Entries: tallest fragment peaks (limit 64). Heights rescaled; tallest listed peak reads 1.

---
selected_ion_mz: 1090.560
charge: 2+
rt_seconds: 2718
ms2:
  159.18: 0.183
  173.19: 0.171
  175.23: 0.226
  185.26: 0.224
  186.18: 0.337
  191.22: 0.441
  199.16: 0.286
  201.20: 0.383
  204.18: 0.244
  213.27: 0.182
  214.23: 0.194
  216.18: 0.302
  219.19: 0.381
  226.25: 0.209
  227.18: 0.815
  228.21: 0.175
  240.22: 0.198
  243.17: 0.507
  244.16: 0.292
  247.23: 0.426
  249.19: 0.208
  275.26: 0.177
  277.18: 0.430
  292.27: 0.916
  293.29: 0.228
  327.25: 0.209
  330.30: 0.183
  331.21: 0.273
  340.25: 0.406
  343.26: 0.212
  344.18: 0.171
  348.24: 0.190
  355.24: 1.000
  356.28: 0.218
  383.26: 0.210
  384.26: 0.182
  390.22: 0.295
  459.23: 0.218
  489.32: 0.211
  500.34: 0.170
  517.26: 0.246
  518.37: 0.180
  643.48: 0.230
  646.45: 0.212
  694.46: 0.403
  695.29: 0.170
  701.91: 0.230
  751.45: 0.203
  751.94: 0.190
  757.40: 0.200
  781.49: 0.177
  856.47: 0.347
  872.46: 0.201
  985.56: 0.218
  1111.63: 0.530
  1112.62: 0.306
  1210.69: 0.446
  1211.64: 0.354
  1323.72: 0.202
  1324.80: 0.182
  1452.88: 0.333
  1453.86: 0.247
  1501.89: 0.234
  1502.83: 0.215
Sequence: YKPEKPEISSENVLEFVTA - strong
Modifications: none
Formula: C99H154N22O33
Calculated mass: 2179.1049 Da
Matched intensity: 18%
Bond coverage: 7 of 18
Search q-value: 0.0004
Protein match: Protein disulfide-isomerase (LOC551435, A0A7M7SQD3)
Location: 325-343
Observed mass: 2179.105 Da
Order not fixed by the main ion series: Y1-K2, P3-K5, P6-E7, S9-N12, L14-V17, T18-A19
Matched peaks: b_2 292.27, y_2 191.22, b_13 1501.89, b_12 2+ 701.91, b_8 985.56, b_13 iso1 1502.83, b_5 646.45, b_13 2+ 751.45, b_7 872.46, b_2-NH3 275.26, y_2-H2O 173.19, b_4-H2O 500.34

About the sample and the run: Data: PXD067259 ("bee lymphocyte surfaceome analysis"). Origin (species): Apis mellifera. Sample conditions: material: hemocytes; extract: cell-surface tryptic shaving peptides. The enzyme used for digestion was trypsin. Which instrument and fragmentation? Orbitrap Exploris 240 and HCD. Fragment masses are of low resolution, good to about 0.5 m/z.